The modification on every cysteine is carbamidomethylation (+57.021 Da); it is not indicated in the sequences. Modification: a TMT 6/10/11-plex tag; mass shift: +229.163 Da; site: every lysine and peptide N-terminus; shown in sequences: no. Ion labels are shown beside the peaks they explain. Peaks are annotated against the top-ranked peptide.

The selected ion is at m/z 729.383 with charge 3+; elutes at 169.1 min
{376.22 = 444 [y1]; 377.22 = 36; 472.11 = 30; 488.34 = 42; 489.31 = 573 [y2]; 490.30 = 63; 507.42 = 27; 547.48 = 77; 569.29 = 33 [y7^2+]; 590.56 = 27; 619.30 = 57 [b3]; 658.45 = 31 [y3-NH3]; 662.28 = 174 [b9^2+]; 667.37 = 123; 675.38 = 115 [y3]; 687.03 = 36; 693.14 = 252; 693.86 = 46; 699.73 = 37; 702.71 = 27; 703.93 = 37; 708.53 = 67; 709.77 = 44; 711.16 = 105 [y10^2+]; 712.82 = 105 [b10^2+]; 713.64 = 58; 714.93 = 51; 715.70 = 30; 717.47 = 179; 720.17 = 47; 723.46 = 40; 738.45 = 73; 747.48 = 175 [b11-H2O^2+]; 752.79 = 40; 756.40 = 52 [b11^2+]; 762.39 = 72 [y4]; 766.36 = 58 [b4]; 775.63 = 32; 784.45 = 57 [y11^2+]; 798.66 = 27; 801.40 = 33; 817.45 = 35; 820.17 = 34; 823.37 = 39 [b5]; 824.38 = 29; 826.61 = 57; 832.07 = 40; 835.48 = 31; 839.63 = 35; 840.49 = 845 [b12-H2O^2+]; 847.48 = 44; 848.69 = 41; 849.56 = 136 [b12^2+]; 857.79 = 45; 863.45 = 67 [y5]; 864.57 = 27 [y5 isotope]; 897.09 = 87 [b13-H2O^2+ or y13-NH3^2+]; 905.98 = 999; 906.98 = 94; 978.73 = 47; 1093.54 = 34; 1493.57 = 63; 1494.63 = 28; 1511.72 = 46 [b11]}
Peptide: FLEFGPENCTSWIK, probability 99%
Modified residues: only the fixed ones
Taxon: Homo sapiens
Precursor neutral mass: 2185.127 Da
Residues the ladder does not order: F1-E3, P6-E7, N8-C9

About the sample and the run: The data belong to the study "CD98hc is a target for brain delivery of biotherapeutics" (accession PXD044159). Species: Homo sapiens. Protein digestion was performed with trypsin. Mass spectrometer: Orbitrap Fusion. Fragmentation method: CID. The fragment scans are low resolution (about ±0.5 m/z).